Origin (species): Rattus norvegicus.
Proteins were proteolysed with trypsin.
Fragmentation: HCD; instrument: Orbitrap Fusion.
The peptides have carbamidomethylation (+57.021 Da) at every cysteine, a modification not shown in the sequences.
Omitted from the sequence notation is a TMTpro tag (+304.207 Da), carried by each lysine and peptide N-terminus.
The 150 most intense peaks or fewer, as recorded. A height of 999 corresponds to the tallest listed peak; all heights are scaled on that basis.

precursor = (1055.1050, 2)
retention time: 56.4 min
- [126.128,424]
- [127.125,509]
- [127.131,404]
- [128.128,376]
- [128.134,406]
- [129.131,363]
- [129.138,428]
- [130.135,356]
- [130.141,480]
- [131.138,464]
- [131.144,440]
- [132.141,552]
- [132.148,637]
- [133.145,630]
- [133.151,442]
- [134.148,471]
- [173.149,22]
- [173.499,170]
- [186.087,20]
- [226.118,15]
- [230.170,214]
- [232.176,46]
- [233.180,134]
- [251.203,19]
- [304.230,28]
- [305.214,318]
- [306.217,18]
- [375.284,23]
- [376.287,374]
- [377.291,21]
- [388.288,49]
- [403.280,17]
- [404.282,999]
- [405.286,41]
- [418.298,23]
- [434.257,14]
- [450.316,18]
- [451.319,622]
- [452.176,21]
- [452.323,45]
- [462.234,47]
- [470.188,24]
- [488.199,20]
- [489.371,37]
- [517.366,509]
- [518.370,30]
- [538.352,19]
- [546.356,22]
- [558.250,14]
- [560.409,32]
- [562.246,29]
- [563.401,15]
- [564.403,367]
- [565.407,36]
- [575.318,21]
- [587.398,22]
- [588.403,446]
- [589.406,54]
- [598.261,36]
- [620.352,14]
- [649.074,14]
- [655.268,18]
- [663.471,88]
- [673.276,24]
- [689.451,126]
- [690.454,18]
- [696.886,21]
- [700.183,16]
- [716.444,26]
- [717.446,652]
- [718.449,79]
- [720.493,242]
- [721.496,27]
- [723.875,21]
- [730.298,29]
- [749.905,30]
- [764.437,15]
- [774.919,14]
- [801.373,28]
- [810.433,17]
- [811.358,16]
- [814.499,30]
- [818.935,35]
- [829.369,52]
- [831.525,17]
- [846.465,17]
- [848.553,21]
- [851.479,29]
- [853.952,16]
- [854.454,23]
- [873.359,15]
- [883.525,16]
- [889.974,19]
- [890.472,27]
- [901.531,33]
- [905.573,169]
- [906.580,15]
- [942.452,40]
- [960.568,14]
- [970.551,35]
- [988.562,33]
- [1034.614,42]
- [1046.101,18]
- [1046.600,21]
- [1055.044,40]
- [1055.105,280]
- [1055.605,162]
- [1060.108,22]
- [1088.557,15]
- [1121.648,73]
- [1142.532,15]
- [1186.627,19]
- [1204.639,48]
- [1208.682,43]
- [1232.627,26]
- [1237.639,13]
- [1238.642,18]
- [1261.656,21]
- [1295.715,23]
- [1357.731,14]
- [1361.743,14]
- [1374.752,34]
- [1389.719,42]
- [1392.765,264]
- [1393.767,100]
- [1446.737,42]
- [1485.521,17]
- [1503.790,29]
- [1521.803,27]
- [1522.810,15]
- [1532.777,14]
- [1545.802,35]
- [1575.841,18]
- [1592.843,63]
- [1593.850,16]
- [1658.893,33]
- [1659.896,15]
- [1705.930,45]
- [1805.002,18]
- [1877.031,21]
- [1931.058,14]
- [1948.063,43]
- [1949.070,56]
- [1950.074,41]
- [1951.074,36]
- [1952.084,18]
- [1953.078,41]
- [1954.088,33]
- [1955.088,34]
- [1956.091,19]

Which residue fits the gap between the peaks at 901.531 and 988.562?
The observed gap, 87.031, agrees with the residue mass of serine (S), 87.032.

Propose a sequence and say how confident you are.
{"VIAEPSSSEGQGVLK": "99%"}

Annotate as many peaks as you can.
y1 +K at 451.319, y2 +L at 564.403, y3 +V at 663.471, y4 +G at 720.493, y5 +Q at 848.553, y6 +G at 905.573, y7 +E at 1034.614, y8 +S at 1121.648, y9 +S at 1208.682, y10 +S at 1295.715, y11 +P at 1392.765, y11++ at 696.886, y12 +E at 1521.803, y13 +A at 1592.843, y14 +I at 1705.930, b1 +V at 404.282, b2 +I at 517.366, b3 +A at 588.403, b4 +E at 717.446, b5 +P at 814.499, b6 +S at 901.531, b7 +S at 988.562, b9 +SE at 1204.639, b10 +G at 1261.656, b11 +Q at 1389.719, b12 +G at 1446.737, b13 +V at 1545.802, b14 +L at 1658.893, y5-NH3 at 831.525, y11-H2O at 1374.752, y12-H2O at 1503.790, b6-H2O at 883.525, b7-H2O at 970.551, b9-H2O at 1186.627, a1 at 376.287, a2 at 489.371, a3 at 560.409, a4 at 689.451, a7 at 960.568, p-H2O++ at 1046.101, p++ at 1055.105, int. GQ at 186.087, int. PSSSE at 488.199, tag ion at 305.214, tag reporter at 126.128, tag reporter at 127.125, tag reporter at 127.131, tag reporter at 128.128, tag reporter at 128.134, tag reporter at 129.131, tag reporter at 129.138, tag reporter at 130.135, tag reporter at 130.141, tag reporter at 131.138, tag reporter at 131.144, tag reporter at 132.141, tag reporter at 132.148, tag reporter at 133.145, tag reporter at 133.151, tag reporter at 134.148, tag ion isotope at 306.217, a1 isotope at 377.291, b1 isotope at 405.286, y1 isotope at 452.323, b2 isotope at 518.370, y2 isotope at 565.407, b3 isotope at 589.406, a4 isotope at 690.454, b4 isotope at 718.449, y4 isotope at 721.496, y6 isotope at 906.580, p-H2O++ isotope at 1046.600, p++ isotope at 1055.605, y11 isotope at 1393.767, y12 isotope at 1522.810, y13 isotope at 1593.850, b14 isotope at 1659.896

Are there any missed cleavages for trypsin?
Missed cleavages: none.